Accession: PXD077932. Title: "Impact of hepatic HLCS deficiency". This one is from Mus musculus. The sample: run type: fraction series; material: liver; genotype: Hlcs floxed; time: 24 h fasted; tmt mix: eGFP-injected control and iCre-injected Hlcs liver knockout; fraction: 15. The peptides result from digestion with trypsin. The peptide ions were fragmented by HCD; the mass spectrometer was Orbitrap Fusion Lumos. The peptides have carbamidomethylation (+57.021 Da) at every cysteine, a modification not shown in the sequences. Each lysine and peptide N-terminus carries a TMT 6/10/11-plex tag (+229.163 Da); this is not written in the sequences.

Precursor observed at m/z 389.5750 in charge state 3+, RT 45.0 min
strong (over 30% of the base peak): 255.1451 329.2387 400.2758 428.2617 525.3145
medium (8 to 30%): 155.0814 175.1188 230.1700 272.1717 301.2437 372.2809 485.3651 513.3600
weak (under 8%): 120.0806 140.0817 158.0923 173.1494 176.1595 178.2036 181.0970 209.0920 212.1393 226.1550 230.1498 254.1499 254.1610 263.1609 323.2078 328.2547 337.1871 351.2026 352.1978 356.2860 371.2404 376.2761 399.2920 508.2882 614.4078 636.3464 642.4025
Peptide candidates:
1) VAIEPGVPR | 99%
PTMs: only the fixed ones
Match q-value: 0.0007
Taxon: Mus musculus
Matched peaks: 155.0814 [int(PG)]; 158.0923 [y(1)-NH3]; 175.1188 [y(1)]; 230.1700 [intact tag]; 254.1499 [int(PGV)]; 254.1610 [y(2)-H2O]; 255.1451 [y(2)-NH3]; 263.1609 [y(5)^2]; 272.1717 [y(2)]; 301.2437 [a(1)]; 329.2387 [b(1)]; 351.2026 [int(PGVP)]; 371.2404 [y(3)]; 372.2809 [a(2)]; 400.2758 [b(2)]; 428.2617 [y(4)]; 485.3651 [a(3)]; 508.2882 [y(5)-NH3]; 513.3600 [b(3)]; 525.3145 [y(5)]; 614.4078 [a(4)]; 636.3464 [y(6)-H2O]; 642.4025 [b(4)]